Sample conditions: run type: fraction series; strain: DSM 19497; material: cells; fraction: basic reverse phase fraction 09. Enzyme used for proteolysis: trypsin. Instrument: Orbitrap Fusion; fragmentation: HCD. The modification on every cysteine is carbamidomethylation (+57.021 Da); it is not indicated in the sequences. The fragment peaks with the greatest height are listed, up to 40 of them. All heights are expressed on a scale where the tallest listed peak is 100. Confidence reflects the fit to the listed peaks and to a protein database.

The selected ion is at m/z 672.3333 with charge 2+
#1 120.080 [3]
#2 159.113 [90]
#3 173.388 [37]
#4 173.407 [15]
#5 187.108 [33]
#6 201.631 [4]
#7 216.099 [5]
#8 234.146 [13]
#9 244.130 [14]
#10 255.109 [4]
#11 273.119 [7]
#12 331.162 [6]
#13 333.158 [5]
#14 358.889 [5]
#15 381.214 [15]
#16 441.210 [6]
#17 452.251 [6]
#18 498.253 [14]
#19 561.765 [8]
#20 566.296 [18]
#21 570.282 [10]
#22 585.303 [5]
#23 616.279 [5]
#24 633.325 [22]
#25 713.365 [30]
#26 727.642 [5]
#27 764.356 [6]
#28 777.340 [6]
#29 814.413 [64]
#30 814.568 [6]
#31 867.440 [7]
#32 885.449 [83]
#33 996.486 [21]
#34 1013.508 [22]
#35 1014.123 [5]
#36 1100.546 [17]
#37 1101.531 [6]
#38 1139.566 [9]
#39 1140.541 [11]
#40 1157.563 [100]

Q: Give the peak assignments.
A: 234.146 y2 +SK, 381.214 y3 +F, 452.251 y4 +A, 566.296 y5 +N, 713.365 y6 +F, 814.413 y7 +T, 885.449 y8 +A, 1013.508 y9 +Q, 1100.546 y10 +S, 1157.563 y11 +G, 187.108 b2 +SV, 244.130 b3 +G, 331.162 b4 +S, 867.440 y8-H2O, 996.486 y9-NH3, 498.253 y9-H2O++, 1140.541 y11-NH3, 570.282 y11-H2O++, 441.210 b5-H2O, 159.113 a2, 216.099 int. SQ, 255.109 int. GSQ-H2O, 273.119 int. GSQ, 333.158 int. FNA, 120.080 immonium F

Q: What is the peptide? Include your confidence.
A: SVGSQATFNAFSK
Assignment confidence: 99%